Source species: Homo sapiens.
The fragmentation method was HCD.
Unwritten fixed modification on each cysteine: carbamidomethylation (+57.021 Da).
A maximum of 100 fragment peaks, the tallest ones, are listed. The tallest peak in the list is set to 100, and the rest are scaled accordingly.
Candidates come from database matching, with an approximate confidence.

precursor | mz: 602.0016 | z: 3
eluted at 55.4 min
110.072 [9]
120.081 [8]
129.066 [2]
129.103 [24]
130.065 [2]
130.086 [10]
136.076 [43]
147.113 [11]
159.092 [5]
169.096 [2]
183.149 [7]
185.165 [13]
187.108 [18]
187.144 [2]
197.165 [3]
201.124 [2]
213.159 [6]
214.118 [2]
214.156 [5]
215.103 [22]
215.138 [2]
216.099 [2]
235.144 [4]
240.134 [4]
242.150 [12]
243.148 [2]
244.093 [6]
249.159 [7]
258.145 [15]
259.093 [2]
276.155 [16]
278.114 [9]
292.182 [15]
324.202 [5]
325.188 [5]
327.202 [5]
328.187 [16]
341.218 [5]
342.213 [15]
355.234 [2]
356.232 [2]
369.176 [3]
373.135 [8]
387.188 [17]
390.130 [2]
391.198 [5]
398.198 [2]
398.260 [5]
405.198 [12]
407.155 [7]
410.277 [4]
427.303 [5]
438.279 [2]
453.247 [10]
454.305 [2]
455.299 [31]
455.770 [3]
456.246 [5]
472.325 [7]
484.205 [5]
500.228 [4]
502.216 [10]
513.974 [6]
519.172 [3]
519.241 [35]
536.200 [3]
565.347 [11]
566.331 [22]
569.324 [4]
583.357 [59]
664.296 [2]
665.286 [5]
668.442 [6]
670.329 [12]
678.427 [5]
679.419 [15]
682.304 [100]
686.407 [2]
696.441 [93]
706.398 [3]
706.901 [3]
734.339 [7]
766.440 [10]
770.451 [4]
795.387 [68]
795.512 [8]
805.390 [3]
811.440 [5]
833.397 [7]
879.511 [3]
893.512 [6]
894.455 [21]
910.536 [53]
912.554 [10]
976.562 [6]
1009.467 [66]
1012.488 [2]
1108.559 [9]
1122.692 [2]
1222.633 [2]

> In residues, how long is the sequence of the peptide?
The peptide has 15 residues.

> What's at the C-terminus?
That is lysine (K).

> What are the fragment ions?
y_5 682.304, b_6 696.441, y_6 795.387, b_5 583.357, b_8 910.536, immonium Y 136.076, y_4 519.241, b_4 455.299, y_1-H2O 129.103, b_5-NH3 566.331, internal-VD 215.103, y_7 894.455, internal-VD-CO 187.108, y_3-H2O 387.188, internal-LVD 328.187, y_2 276.155, b_5^2+ 292.182, b_6-NH3 679.419, b_3 342.213, y_2-H2O 258.145, internal-VI-CO 185.165, internal-IQ 242.150, y_3 405.198, y_1 147.113, b_5-H2O 565.347, y_1-NH3 130.086, y_4-NH3 502.216, y_9 1108.559, internal-YN 278.114, b_7 795.512, internal-NEE 373.135, internal-YNE 407.155, internal-VI 213.159, internal-NE 244.093, b_8-NH3 893.512, a_6 668.442, a_4 427.303, internal-VIQ 341.218, b_6-H2O 678.427, internal-QLVD 456.246, internal-IQ-CO 214.156, internal-NVI 327.202, b_3-NH3 325.188, b_7^2+ 398.260, internal-LYN 391.198, b_3-H2O 324.202, internal-YNEE 536.200, b_8^2+ 455.770, b_10 1122.692, internal-EE 259.093, y_6^2+ 398.198, internal-VIQL 454.305, internal-NE-CO 216.099, internal-IQL 355.234, y_5-H2O 664.296, b_2 243.148, internal-NV 214.118

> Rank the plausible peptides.
KNVIQLVDVLYNEEK (prob. 99%)

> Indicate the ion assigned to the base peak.
m/z 682.304 is assigned as y_5, that is, the last 5 residues (YNEEK), charge 1+.

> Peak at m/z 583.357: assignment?
The annotation at m/z 583.357 is b_5, which stands for the first 5 residues (KNVIQ), charge 1+.

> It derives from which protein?
Serine/threonine-protein kinase STK11 (STK11, Q15831), residues 108 to 122.

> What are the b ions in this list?
b2, b3, b4, b5, b6, b7, b8 and b10.